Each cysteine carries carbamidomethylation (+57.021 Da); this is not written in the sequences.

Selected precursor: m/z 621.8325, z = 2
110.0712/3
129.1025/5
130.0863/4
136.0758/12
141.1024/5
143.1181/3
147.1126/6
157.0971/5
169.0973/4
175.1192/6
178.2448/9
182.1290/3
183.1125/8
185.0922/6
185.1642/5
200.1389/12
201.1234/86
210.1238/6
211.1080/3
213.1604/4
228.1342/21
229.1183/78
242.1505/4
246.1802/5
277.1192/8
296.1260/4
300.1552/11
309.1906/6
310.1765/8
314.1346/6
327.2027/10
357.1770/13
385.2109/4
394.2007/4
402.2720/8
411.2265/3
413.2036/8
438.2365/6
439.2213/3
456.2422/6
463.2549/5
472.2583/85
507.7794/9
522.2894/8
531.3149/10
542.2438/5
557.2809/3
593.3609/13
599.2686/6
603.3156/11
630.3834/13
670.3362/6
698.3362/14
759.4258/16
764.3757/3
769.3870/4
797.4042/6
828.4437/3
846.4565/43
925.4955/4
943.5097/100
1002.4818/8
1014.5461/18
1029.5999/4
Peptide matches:
- DLAPSEVEGVVK: 0.99
Mods: none | Chemical formula: C54H91N13O20 | Monoisotopic mass: 1241.6503 Da | Precursor error: +0.1 ppm | Matched intensity: 70% | Backbone bonds with an ion: 9 of 11 | Residues whose order the peaks leave open: D1-L2, G9-V10
Ion assignments:
147.1126,y(1)
246.1802,y(2)
402.2720,y(4)
531.3149,y(5)
630.3834,y(6)
759.4258,y(7)
846.4565,y(8)
943.5097,y(9)
472.2583,y(9)^2
1014.5461,y(10)
507.7794,y(10)^2
229.1183,b(2)
300.1552,b(3)
129.1025,y(1)-18
130.0863,y(1)-17
828.4437,y(8)-18
925.4955,y(9)-18
463.2549,y(9)-18^2
211.1080,b(2)-18
201.1234,a(2)
141.1024,int. AP-28
157.0971,int. GV
169.0973,int. AP
185.0922,int. PS
296.1260,int. PSE-18
314.1346,int. PSE
385.2109,int. VEGV
413.2036,int. PSEV
542.2438,int. PSEVE
599.2686,int. PSEVEG

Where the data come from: The biological source of the sample is Moorella thermoacetica ATCC 39073. The sample: strain: ATCC 39073. The peptides come from proteins digested with trypsin. The measurements used Orbitrap Fusion Lumos as the mass spectrometer and HCD for fragmentation.